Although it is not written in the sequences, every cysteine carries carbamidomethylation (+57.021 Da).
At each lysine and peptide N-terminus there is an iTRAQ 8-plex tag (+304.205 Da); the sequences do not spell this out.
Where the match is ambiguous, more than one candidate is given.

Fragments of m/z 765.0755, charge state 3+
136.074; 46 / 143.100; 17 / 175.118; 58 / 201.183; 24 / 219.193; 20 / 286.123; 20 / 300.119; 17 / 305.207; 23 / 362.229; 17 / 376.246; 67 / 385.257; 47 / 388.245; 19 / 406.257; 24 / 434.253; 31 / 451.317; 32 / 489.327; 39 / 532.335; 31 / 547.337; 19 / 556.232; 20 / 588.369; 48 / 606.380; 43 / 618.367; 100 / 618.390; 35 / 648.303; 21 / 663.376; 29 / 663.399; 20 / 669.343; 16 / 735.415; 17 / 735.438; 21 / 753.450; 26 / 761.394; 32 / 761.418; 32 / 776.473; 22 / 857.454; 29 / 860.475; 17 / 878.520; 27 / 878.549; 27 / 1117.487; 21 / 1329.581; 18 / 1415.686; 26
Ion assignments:
175.118: y1
300.119: internal-PSD
305.207: cleaved tag
376.246: b1
489.327: b2
556.232: internal-PSDQQ
618.367: b3
648.303: y5
761.394: y6
860.475: y7
878.520: b5
1415.686: y12
Proposed peptide: ALEFIPSDQQVINEMVR, confident, 99%
Intensity explained: 37% | Backbone bonds with an ion: 8 of 16 | Organism: Felis catus

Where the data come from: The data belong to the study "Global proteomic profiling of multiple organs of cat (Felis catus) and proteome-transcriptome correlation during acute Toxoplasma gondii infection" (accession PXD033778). The sample was prepared from Felis catus. Experimental condition: time: 7 days post-infection. Proteins were digested with trypsin. Spectrometer: TripleTOF 5600.